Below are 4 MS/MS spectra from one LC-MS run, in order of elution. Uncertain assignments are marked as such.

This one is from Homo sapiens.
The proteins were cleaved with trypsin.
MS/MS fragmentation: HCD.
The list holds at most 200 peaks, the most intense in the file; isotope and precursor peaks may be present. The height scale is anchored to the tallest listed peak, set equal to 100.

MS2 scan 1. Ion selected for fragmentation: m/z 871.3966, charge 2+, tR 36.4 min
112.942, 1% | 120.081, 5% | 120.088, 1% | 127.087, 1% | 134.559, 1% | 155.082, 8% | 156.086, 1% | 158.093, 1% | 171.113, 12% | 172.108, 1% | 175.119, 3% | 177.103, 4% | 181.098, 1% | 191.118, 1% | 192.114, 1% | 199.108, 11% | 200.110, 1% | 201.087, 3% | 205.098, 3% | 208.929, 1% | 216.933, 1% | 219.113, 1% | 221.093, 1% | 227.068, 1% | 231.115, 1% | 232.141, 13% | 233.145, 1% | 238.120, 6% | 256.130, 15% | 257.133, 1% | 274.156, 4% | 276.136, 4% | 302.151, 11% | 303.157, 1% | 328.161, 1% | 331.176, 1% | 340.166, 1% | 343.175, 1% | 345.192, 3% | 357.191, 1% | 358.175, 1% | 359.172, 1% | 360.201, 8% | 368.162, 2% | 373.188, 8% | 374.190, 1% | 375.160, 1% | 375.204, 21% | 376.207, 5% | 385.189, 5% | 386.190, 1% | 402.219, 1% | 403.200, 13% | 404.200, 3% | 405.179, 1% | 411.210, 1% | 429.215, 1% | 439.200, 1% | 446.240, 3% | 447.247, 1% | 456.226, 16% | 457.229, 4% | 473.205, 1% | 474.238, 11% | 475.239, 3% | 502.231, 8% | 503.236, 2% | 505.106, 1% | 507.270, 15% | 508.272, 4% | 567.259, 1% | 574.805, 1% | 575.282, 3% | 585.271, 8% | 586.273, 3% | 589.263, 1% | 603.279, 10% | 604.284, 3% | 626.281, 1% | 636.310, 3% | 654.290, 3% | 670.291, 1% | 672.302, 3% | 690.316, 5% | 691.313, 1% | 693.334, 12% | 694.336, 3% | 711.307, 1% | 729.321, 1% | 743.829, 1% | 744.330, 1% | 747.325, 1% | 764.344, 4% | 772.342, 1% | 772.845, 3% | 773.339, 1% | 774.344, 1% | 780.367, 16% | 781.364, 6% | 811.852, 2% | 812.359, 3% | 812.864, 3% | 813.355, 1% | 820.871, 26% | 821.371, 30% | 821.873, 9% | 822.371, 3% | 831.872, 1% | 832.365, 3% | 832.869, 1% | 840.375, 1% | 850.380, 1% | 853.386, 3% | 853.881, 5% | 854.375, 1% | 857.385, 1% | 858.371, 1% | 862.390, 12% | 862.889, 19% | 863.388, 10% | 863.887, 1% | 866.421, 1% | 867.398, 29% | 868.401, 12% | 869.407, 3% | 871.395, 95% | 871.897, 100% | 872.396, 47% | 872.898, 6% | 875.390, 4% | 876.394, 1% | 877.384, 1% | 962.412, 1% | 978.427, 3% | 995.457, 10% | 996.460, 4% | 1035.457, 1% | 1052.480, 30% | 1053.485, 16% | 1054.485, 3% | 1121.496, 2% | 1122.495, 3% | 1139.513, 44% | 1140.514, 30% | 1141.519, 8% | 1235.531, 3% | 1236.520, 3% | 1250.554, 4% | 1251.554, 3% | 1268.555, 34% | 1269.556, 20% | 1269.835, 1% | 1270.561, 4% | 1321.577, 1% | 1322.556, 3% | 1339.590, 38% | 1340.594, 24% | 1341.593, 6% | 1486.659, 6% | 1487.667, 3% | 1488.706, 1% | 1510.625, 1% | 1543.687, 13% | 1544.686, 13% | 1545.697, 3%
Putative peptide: TPGFAESGQSSGQ[Deamidated]FQGR
Assignment confidence: 0.99
Modifications: deamidation on Q13
Chemical formula: C73H108N22O28
Calculated mass: 1740.7703 Da
Matched intensity: 94%
Fragment ions:
- imm(F), 120.081
- internal-PG-CO, 127.087
- internal-PG, 155.082
- internal-PG iso1, 156.086
- y1-NH3, 158.093
- a2, 171.113
- y1, 175.119
- internal-GF-CO, 177.103
- b2-H2O, 181.098
- internal-FA-CO, 191.118
- b2, 199.108
- b2 iso1, 200.110
- internal-AE, 201.087
- internal-GF, 205.098
- internal-FA, 219.113
- y2, 232.141
- y2 iso1, 233.145
- b3-H2O, 238.120
- b3, 256.130
- b3 iso1, 257.133
- internal-FQ, 276.136
- internal-PGF, 302.151
- internal-PGF iso1, 303.157
- y3-NH3, 343.175
- y3, 360.201
- internal-PGFA, 373.188
- internal-PGFA iso1, 374.190
- a4, 375.204
- a4 iso1, 376.207
- b4-H2O, 385.189
- b4-H2O iso1, 386.190
- b4, 403.200
- b4 iso1, 404.200
- internal-Q[Deamidated]FQ, 405.179
- a5, 446.240
- a5 iso1, 447.247
- b5-H2O, 456.226
- b5-H2O iso1, 457.229
- b5, 474.238
- b5 iso1, 475.239
- internal-PGFAE, 502.231
- internal-PGFAE iso1, 503.236
- y4, 507.270
- y4 iso1, 508.272
- a6, 575.282
- b6-H2O, 585.271
- b6-H2O iso1, 586.273
- internal-PGFAES, 589.263
- b6, 603.279
- b6 iso1, 604.284
- y5, 636.310
- b7-H2O, 672.302
- b7, 690.316
- y6, 693.334
- y6 iso1, 694.336
- b8-H2O, 729.321
- y14++, 743.829
- y14++ iso1, 744.330
- y15++, 772.342
- y7, 780.367
- y7 iso1, 781.364
- y16-NH3++, 812.359
- y16-NH3++ iso1, 812.864
- y16++, 820.871
- y16++ iso1, 821.371
- y16++ iso2, 821.873
- y16++ iso3, 822.371
- y8-NH3, 850.380
- b9-H2O, 857.385
- b9-NH3, 858.371
- parent-H2O++, 862.390
- parent-NH3++, 862.889
- parent-NH3++ iso1, 863.388
- parent-NH3++ iso2, 863.887
- y8, 867.398
- y8 iso1, 868.401
- y8 iso2, 869.407
- parent++, 871.395
- parent++ iso1, 871.897
- parent++ iso2, 872.396
- parent++ iso3, 872.898
- b9, 875.390
- b9 iso1, 876.394
- y9-NH3, 978.427
- y9, 995.457
- y9 iso1, 996.460
- y10-NH3, 1035.457
- y10, 1052.480
- y10 iso1, 1053.485
- y10 iso2, 1054.485
- y11-H2O, 1121.496
- y11-NH3, 1122.495
- y11, 1139.513
- y11 iso1, 1140.514
- y11 iso2, 1141.519
- b13, 1235.531
- y12-H2O, 1250.554
- y12-H2O iso1, 1251.554
- y12, 1268.555
- y12 iso1, 1269.556
- y12 iso2, 1270.561
- y13-H2O, 1321.577
- y13-NH3, 1322.556
- y13, 1339.590
- y13 iso1, 1340.594
- y13 iso2, 1341.593
- y14, 1486.659
- y14 iso1, 1487.667
- y15, 1543.687
- y15 iso1, 1544.686
- y15 iso2, 1545.697

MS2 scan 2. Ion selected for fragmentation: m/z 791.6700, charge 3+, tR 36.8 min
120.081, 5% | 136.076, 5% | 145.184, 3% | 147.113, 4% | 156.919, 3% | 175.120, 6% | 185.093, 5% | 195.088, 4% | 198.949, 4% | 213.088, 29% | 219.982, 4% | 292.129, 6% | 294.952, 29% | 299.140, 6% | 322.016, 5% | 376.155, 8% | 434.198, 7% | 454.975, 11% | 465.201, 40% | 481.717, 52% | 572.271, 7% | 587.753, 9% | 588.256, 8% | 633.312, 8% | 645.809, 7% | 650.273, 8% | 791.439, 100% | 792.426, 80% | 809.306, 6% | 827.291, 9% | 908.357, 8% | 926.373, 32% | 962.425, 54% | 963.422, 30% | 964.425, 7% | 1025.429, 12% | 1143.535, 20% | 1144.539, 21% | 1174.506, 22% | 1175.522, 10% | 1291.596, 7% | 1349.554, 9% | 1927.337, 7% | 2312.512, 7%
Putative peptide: GHWDEDSVVSSPDPGSASESGDR
Assignment confidence: 0.90
Modifications: none
Chemical formula: C96H141N29O42
Calculated mass: 2371.9789 Da
Matched intensity: 41%
Fragment ions:
- y1, 175.120
- internal-SP, 185.093
- b2, 195.088
- internal-PD, 213.088
- y4, 434.198
- y10++, 481.717
- y12++, 587.753
- y12++ iso1, 588.256
- y6, 650.273
- b7, 827.291
- b8-H2O, 908.357
- b8, 926.373
- y10, 962.425
- y10 iso1, 963.422
- y10 iso2, 964.425
- b9, 1025.429
- y12, 1174.506

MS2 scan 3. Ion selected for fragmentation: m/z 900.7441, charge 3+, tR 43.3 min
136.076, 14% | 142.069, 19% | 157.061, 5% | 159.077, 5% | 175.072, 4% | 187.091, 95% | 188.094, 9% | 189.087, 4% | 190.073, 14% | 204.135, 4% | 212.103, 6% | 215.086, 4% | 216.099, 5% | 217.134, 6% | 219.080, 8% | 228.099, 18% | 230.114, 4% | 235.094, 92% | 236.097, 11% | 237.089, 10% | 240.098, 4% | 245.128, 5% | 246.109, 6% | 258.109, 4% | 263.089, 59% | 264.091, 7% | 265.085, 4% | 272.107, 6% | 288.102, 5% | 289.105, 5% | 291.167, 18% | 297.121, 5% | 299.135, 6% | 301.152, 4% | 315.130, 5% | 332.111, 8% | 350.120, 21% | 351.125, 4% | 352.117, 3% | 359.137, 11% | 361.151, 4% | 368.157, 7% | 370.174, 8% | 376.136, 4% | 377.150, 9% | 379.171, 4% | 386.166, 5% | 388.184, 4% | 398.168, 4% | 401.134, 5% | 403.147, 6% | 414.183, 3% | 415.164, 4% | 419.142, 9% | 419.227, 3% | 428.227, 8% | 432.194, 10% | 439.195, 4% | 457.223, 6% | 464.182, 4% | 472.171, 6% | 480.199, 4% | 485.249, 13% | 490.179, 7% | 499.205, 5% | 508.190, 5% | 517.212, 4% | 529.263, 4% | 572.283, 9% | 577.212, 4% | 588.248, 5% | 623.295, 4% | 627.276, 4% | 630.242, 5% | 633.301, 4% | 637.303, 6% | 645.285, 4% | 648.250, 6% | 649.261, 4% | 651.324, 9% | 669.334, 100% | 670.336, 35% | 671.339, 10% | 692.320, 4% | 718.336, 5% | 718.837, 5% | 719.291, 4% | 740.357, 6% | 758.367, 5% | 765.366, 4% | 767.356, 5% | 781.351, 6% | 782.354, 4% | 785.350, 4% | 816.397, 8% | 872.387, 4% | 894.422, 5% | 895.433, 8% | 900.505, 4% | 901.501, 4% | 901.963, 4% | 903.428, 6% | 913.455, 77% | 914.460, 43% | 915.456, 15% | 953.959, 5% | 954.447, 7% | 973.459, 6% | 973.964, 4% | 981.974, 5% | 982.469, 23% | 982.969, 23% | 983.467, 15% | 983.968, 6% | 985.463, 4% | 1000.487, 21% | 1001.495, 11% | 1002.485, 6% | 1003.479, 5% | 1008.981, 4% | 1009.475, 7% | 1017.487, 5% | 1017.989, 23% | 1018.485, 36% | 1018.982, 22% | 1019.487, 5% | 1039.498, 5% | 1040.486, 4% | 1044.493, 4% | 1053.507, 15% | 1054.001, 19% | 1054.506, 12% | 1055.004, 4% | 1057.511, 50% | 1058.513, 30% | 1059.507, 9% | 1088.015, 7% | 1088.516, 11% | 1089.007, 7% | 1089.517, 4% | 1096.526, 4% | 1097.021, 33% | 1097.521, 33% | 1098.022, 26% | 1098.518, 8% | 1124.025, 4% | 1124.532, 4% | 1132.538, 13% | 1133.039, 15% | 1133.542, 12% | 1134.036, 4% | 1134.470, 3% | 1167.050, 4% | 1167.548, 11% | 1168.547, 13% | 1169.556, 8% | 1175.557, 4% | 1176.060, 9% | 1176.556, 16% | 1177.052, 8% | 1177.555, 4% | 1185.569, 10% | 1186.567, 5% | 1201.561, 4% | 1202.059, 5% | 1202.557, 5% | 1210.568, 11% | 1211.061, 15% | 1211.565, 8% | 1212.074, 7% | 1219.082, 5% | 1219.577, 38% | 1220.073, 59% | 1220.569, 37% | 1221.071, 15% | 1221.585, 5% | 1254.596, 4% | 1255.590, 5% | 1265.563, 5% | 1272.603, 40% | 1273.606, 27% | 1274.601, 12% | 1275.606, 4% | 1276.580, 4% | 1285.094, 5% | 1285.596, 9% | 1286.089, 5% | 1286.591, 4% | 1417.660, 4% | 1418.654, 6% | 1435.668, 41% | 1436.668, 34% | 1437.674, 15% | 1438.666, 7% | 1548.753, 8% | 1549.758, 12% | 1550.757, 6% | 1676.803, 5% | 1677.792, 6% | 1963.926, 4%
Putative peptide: MMSSASAAGTQ[Deamidated]QIYSQGSPFPSGHSGK
Assignment confidence: 0.80
Next best: MMSSASAAGTQQ[Deamidated]IYSQGSPFPSGHSGK (confidence 0.20)
Fragment ions for the leading candidate:
- imm(Y), 136.076
- internal-SS-H2O, 157.061
- internal-SA, 159.077
- internal-SS, 175.072
- y2, 204.135
- internal-ASA-H2O, 212.103
- internal-SQ, 216.099
- internal-PF-CO, 217.134
- internal-MS, 219.080
- internal-SSA-H2O, 228.099
- internal-ASA, 230.114
- a2, 235.094
- a2 iso1, 236.097
- internal-PF, 245.128
- internal-SSA, 246.109
- internal-Q[Deamidated]Q, 258.109
- b2, 263.089
- b2 iso1, 264.091
- y3, 291.167
- internal-ASAA, 301.152
- b3-H2O, 332.111
- b3, 350.120
- b3 iso1, 351.125
- internal-QGSP, 370.174
- internal-MSSA, 377.150
- b4-H2O, 419.142
- y4, 428.227
- a5, 480.199
- y5, 485.249
- b5-H2O, 490.179
- b5, 508.190
- y11++, 529.263
- y6, 572.283
- b6-H2O, 577.212
- internal-PFPSGH, 623.295
- b7-H2O, 648.250
- y7-H2O, 651.324
- y7, 669.334
- y7 iso1, 670.336
- y7 iso2, 671.339
- y14++, 718.336
- y14++ iso1, 718.837
- b8-H2O, 719.291
- y8, 816.397
- y17-H2O++, 894.422
- y9-H2O, 895.433
- y17++, 903.428
- y9, 913.455
- y9 iso1, 914.460
- y9 iso2, 915.456
- y18++, 953.959
- y19-H2O++, 973.459
- y19-H2O++ iso1, 973.964
- y19++, 982.469
- y19++ iso1, 982.969
- y19++ iso2, 983.467
- y19++ iso3, 983.968
- y10, 1000.487
- y10 iso1, 1001.495
- y20-H2O++, 1008.981
- y20-NH3++, 1009.475
- y20++, 1017.989
- y20++ iso1, 1018.485
- y20++ iso2, 1018.982
- y20++ iso3, 1019.487
- y11-H2O, 1039.498
- y11-NH3, 1040.486
- y21-H2O++, 1044.493
- y21++, 1053.507
- y21++ iso1, 1054.001
- y21++ iso2, 1054.506
- y21++ iso3, 1055.004
- y11, 1057.511
- y11 iso1, 1058.513
- y11 iso2, 1059.507
- y22-H2O++, 1088.015
- y22-NH3++, 1088.516
- y22++, 1097.021
- y22++ iso1, 1097.521
- y22++ iso2, 1098.022
- y22++ iso3, 1098.518
- y23-NH3++, 1124.025
- y23-NH3++ iso1, 1124.532
- y23++, 1132.538
- y23++ iso1, 1133.039
- y23++ iso2, 1133.542
- y23++ iso3, 1134.036
- b12-H2O, 1134.470
- y24-H2O++, 1167.050
- y12-H2O, 1167.548
- y12-NH3, 1168.547
- y12-NH3 iso1, 1169.556
- y24++, 1176.060
- y24++ iso1, 1176.556
- y24++ iso2, 1177.052
- y24++ iso3, 1177.555
- y12, 1185.569
- y12 iso1, 1186.567
- y25-H2O++, 1210.568
- y25-H2O++ iso1, 1211.061
- y25-H2O++ iso2, 1211.565
- y25-H2O++ iso3, 1212.074
- y25++, 1219.577
- y25++ iso1, 1220.073
- y25++ iso2, 1220.569
- y25++ iso3, 1221.071
- y13-H2O, 1254.596
- y13-NH3, 1255.590
- b13, 1265.563
- y13, 1272.603
- y13 iso1, 1273.606
- y13 iso2, 1274.601
- y13 iso3, 1275.606
- y26-NH3++, 1276.580
- y26++, 1285.094
- y26++ iso1, 1285.596
- y26++ iso2, 1286.089
- y26++ iso3, 1286.591
- y14-H2O, 1417.660
- y14-NH3, 1418.654
- y14, 1435.668
- y14 iso1, 1436.668
- y14 iso2, 1437.674
- y14 iso3, 1438.666
- y15, 1548.753
- y15 iso1, 1549.758
- y15 iso2, 1550.757
- y16, 1676.803
- y19, 1963.926

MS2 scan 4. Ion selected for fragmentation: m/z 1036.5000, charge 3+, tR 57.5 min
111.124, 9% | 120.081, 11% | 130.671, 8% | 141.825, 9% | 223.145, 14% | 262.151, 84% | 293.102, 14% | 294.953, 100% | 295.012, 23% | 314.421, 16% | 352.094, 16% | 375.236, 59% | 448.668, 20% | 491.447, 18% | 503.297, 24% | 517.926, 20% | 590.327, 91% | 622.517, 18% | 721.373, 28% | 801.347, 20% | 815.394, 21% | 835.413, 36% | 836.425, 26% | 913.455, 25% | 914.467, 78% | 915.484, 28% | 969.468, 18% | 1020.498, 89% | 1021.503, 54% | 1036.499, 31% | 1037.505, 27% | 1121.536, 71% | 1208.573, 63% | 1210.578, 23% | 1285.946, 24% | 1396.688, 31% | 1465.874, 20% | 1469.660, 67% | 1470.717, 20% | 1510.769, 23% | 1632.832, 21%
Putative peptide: AFSSSVVHVPGVNDIQ[Deamidated]SSSSTGQNMSQISR
Assignment confidence: 0.50
Next best: AFSSSVVHVPGVNDIQSSSSTGQNMSQISR selected as M+1 (confidence 0.25); AFSSSVVHVPGVN[Deamidated]DIQSSSSTGQNMSQISR (confidence 0.15)
Fragment ions for the leading candidate:
- imm(F), 120.081
- y2, 262.151
- y3, 375.236
- y4, 503.297
- y5, 590.327
- y6, 721.373
- b8, 815.394
- y7, 835.413
- b9, 914.467
- y9, 1020.498
- y9 iso1, 1021.503
- parent+++, 1036.499
- y10, 1121.536
- y11, 1208.573
- b14, 1396.688
- y14, 1469.660